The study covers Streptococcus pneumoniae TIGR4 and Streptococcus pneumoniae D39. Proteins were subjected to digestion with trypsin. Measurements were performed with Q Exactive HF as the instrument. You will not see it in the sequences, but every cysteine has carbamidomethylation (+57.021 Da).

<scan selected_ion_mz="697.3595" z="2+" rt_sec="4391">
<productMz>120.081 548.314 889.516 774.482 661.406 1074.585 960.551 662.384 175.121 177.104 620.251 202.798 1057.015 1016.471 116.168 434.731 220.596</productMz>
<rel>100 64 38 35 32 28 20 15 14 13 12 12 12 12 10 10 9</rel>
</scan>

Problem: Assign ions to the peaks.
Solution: 175.121 is y1; 548.314 is y4; 661.406 is y5; 774.482 is y6; 889.516 is y7; 960.551 is y8; 1074.585 is y10; 177.104 is a2; 120.081 is immonium F

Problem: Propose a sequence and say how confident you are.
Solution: FGDGGADILPLYR
Confidence: secure

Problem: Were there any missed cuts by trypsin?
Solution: No missed sites.

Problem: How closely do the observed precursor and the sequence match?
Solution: Expected m/z 697.3592; deviation +0.5 ppm.

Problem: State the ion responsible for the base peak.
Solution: The peak at m/z 120.081 is immonium F: the immonium ion of phenylalanine.

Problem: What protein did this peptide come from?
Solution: NH(3)-dependent NAD(+) synthetase (nadE, Q04JT1, Streptococcus pneumoniae), residues 174 to 186.